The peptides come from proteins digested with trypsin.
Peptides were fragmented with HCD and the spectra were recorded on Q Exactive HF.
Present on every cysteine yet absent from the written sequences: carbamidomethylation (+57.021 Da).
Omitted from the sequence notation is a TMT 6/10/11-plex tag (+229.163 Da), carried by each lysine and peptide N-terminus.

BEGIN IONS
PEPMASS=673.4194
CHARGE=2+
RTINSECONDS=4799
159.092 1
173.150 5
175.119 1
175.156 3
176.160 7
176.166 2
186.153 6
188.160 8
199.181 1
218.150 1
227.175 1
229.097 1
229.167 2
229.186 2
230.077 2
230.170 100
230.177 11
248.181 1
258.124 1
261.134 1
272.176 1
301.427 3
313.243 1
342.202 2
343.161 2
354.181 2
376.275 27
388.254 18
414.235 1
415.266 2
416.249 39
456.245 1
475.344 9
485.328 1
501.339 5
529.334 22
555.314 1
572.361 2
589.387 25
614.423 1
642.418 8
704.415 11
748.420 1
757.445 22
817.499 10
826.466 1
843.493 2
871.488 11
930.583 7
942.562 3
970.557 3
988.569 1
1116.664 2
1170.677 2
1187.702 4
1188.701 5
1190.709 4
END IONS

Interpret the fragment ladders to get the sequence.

The precursor, m/z 673.4194 with charge state 2+, has neutral mass 1344.824 Da.

Reading from the C-terminal end, the y series starts at water plus a proton (19.018):
y1 376.275: +357.257 = K(+229.16)
y2 475.344: +99.069 = V
y3 589.387: +114.043 = N
y4 704.415: +115.028 = D
y5 817.499: +113.084 = L/I
y6 930.583: +113.084 = L/I
From the last y ion up to MH+: 415.25 = W with the terminal +229.16

The b-ion series, read from the N-terminus, with a start of 1.007 (one proton):
b1 416.249: +415.242 = W with the terminal +229.16
b2 529.334: +113.085 = L/I
b3 642.418: +113.084 = L/I
b4 757.445: +115.027 = D
b5 871.488: +114.043 = N
b6 970.557: +99.069 = V
How far from the last b ion to MH+ minus water? 357.26 = K(+229.16)

The peptide in the match is WLLDNVK, at 1344.817 Da by calculation. The mass differences alone cannot distinguish L from I.

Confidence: secure, 99%
Labelled peaks: [(230.170, "cleaved tag"), (416.249, "b1"), (376.275, "y1"), (589.387, "y3"), (529.334, "b2"), (757.445, "b4"), (388.254, "a1"), (871.488, "b5"), (704.415, "y4"), (817.499, "y5"), (475.344, "y2"), (642.418, "b3"), (930.583, "y6"), (501.339, "a2"), (970.557, "b6"), (942.562, "a6"), (230.077, "int(DN)"), (843.493, "a5"), (572.361, "y3-NH3"), (343.161, "int(LDN)"), (342.202, "int(LLD)"), (614.423, "a3"), (199.181, "int(LL-CO)"), (159.092, "imm W"), (227.175, "int(LL)"), (456.245, "int(LLDN)")]